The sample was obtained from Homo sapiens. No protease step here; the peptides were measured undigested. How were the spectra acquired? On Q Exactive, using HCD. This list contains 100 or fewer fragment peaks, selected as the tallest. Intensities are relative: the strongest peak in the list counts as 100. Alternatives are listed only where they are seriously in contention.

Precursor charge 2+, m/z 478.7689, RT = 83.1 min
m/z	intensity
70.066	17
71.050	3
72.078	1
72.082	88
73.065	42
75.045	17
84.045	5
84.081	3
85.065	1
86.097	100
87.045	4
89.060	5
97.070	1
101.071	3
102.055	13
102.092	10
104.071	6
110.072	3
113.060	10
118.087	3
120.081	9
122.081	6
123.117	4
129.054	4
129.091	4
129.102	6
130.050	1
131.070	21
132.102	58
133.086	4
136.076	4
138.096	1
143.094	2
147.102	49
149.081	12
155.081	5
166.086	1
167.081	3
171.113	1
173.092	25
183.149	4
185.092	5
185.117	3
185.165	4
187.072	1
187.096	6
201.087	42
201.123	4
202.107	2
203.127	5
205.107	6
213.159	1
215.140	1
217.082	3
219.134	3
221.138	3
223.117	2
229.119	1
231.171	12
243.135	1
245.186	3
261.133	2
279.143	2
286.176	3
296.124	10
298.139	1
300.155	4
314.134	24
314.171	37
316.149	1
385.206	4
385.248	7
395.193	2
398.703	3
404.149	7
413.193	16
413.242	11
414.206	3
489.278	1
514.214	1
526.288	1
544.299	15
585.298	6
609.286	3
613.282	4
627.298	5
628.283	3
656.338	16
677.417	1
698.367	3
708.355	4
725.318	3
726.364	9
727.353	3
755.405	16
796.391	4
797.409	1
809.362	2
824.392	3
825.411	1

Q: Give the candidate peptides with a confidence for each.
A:
1. AELVPSEVL 0.95

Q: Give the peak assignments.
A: imm(P) (70.066); imm(V) (72.082); imm(E-18) (84.045); imm(L/I) (86.097); imm(E) (102.055); y1 (132.102); internal-PS-18 (167.081); a2 (173.092); internal-PS (185.092); b2 (201.087); internal-EV-28 (201.123); y2-18 (213.159); internal-EL-28 (215.140); internal-SE (217.082); internal-EV (229.119); y2 (231.171); internal-EL (243.135); a3 (286.176); internal-PSE-18 (296.124); internal-SEV-18 (298.139); internal-PSE (314.134); b3 (314.171); internal-SEV (316.149); a4 (385.248); b4 (413.242); y5-18 (526.288); y5 (544.299); a7 (698.367); b7-18 (708.355); b7 (726.364)